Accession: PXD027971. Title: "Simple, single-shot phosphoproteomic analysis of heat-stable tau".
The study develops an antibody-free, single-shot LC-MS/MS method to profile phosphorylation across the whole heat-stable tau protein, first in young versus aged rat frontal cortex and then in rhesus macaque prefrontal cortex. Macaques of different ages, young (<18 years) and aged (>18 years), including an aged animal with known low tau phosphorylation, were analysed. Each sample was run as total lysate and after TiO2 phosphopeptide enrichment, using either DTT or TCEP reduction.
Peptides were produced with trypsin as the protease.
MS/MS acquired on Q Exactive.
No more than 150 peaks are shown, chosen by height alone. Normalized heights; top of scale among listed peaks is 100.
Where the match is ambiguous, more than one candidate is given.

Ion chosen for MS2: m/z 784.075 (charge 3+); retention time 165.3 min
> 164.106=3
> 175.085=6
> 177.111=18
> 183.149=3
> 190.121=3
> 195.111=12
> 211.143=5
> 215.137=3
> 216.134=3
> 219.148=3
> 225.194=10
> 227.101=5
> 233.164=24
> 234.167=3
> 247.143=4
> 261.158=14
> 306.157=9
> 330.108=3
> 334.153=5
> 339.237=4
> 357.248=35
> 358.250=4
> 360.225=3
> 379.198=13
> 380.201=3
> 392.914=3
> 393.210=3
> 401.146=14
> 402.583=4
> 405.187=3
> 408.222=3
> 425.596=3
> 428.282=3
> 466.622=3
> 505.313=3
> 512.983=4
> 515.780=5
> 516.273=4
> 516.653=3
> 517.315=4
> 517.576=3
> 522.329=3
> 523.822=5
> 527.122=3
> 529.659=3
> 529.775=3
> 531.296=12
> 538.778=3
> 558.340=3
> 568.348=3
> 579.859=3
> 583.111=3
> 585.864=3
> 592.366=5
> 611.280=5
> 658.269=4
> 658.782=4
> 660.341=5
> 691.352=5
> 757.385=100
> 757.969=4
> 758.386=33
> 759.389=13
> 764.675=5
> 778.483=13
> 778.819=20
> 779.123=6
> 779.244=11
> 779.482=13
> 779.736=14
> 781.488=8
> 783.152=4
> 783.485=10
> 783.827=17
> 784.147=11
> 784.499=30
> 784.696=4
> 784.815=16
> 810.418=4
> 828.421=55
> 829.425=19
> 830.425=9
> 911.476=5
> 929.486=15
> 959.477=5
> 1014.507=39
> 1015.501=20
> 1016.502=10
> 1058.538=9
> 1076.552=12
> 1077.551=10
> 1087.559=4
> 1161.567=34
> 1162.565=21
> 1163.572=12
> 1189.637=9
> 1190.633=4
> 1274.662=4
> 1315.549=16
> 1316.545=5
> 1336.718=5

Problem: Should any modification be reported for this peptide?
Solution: No, none.

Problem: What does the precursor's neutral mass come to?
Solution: Evaluating 3 × (m/z − 1.00728) gives 2349.203 Da.

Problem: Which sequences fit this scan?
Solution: ESKKEDLVFIFWAPECAPLK (confident, 99%)

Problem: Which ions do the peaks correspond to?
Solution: 357.25 [y_3] | 428.28 [y_4] | 531.30 [y_5] | 660.34 [y_6] | 757.39 [y_7] | 379.20 [y_7^2] | 828.42 [y_8] | 1014.51 [y_9] | 1161.57 [y_10] | 1274.66 [y_11] | 929.49 [b_8] | 1076.55 [b_9] | 538.78 [b_9^2] | 1189.64 [b_10] | 1336.72 [b_11] | 339.24 [y_3-18] | 810.42 [y_8-18] | 911.48 [b_8-18] | 1058.54 [b_9-18] | 529.78 [b_9-18^2] | 183.15 [internal PL-28] | 211.14 [internal PL] | 216.13 [internal SK] | 219.15 [internal VF-28] | 227.10 [internal PE] | 233.16 [internal FI-28] | 247.14 [internal VF] | 261.16 [internal FI] | 306.16 [internal FW-28] | 330.11 [internal PEC] | 334.15 [internal FW] | 360.23 [internal LVF] | 401.15 [internal APEC] | 405.19 [internal FWA] | 408.22 [internal FIF] | 611.28 [internal PECAPL] | 234.17 [internal FI-28 isotope] | 358.25 [y_3 isotope] | 758.39 [y_7 isotope] | 759.39 [y_7 2nd isotope] | 829.43 [y_8 isotope] | 830.43 [y_8 2nd isotope] | 1077.55 [b_9 isotope] | 1162.57 [y_10 isotope] | 1163.57 [y_10 2nd isotope] | 1190.63 [b_10 isotope]

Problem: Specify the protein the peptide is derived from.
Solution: Cofilin 1 (CFL1, A0A1D5RAM4, Macaca mulatta), residues 104 to 123 (shared; other genes: 1).